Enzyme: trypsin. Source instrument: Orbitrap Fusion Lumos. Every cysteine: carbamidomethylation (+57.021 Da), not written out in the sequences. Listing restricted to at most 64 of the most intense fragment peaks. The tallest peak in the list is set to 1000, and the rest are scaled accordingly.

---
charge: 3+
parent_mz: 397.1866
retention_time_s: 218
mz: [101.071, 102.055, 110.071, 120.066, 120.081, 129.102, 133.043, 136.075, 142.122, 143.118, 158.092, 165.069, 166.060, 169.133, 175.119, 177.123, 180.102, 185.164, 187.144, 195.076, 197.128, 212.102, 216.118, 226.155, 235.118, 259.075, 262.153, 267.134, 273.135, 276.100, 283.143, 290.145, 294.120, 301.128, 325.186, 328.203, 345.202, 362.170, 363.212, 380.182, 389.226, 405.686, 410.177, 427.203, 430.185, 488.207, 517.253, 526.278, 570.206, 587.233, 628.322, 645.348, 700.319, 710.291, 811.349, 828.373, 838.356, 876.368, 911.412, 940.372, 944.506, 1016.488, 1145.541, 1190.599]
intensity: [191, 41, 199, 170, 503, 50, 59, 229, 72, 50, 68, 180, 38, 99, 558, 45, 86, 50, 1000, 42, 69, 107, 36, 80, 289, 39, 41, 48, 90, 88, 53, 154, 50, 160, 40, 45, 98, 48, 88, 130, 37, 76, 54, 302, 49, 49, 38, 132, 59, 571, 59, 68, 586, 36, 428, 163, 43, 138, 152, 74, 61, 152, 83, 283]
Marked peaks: 175.119: y1, 290.145: y2, 427.203: y3, 587.233: y4, 294.120: y4++, 700.319: y5, 828.373: y6, 488.207: y7++, 362.170: b3, 158.092: y1-NH3, 410.177: y3-NH3, 570.206: y4-NH3, 811.349: y6-NH3, 405.686: y6-H2O++, 911.412: y7-CH4SO, 197.128: b2-H2O, 187.144: a2, 276.100: int M[Oxidation]Q, 101.071: Q immonium, 110.071: H immonium, 133.043: C(cam) immonium
Call: TIM[Oxidation]QLCHDR
Confidence in the match: near certain
Calculated mass: 1188.5380 Da
Intensity explained: 54%
Bond coverage: 7 of 8
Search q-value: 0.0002
Neutral mass: 1188.538 Da
Residues whose order the peaks leave open: T1-I2